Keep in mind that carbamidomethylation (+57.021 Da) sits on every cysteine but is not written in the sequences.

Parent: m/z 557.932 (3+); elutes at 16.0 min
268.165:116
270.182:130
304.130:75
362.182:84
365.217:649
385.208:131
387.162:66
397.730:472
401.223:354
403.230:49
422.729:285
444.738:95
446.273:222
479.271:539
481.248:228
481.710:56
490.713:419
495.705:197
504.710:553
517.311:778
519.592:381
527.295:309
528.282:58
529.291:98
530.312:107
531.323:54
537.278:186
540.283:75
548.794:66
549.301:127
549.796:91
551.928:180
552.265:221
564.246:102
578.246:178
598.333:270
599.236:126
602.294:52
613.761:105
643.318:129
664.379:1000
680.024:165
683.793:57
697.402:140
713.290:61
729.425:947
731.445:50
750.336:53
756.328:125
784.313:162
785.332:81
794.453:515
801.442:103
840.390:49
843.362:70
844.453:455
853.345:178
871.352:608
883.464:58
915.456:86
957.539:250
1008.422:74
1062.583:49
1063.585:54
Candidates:
- DDRPDGGASHFASAIR [99%]
Mods: none
Molecular formula: C69H106N24O25
Monoisotopic mass: 1670.7761 Da
Share of listed intensity explained: 47%
Bond coverage: 10 of 15
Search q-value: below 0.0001
Source protein: Lipoyl synthase (lipA, Q1D4N0)
Protein positions: 108-123
Species: Myxococcus xanthus
Order not fixed by the main ion series: P4-D5, S13-R16
Assigned peaks:
268.165:116 unassigned
270.182:130 unassigned
304.130:75 unassigned
362.182:84 unassigned
365.217:649 unassigned
385.208:131 unassigned
387.162:66 b3
397.730:472 unassigned
401.223:354 y7^2
403.230:49 unassigned
422.729:285 unassigned
444.738:95 y8^2
446.273:222 y4
479.271:539 unassigned
481.248:228 y14^3
481.710:56 unassigned
490.713:419 unassigned
495.705:197 b10-18^2
504.710:553 b10^2
517.311:778 y5
519.592:381 y15^3
527.295:309 unassigned
528.282:58 y11-18^2
529.291:98 unassigned
530.312:107 unassigned
531.323:54 unassigned
537.278:186 y11^2
540.283:75 unassigned
548.794:66 unassigned
549.301:127 unassigned
549.796:91 unassigned
551.928:180 parent-18^3
552.265:221 parent-17^3
564.246:102 unassigned
578.246:178 b11^2
598.333:270 unassigned
599.236:126 b5
602.294:52 unassigned
613.761:105 b12^2
643.318:129 y13^2
664.379:1000 y6
680.024:165 unassigned
683.793:57 b14-18^2
697.402:140 unassigned
713.290:61 b7
729.425:947 unassigned
731.445:50 unassigned
750.336:53 unassigned
756.328:125 a8
784.313:162 b8
785.332:81 unassigned
794.453:515 unassigned
801.442:103 y7
840.390:49 unassigned
843.362:70 a9
844.453:455 unassigned
853.345:178 b9-18
871.352:608 b9
883.464:58 unassigned
915.456:86 unassigned
957.539:250 unassigned
1008.422:74 b10
1062.583:49 unassigned
1063.585:54 unassigned

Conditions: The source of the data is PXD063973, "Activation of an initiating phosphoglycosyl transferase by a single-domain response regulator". Sample from Myxococcus xanthus DK 1622. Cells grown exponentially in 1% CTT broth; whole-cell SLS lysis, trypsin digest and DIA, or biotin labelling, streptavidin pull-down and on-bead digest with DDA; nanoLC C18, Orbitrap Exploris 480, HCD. Sample conditions: strain: DK1622 background; material: cells. Digestion of the proteins employed trypsin. Spectra were acquired by HCD fragmentation; the instrument was Orbitrap Exploris 480.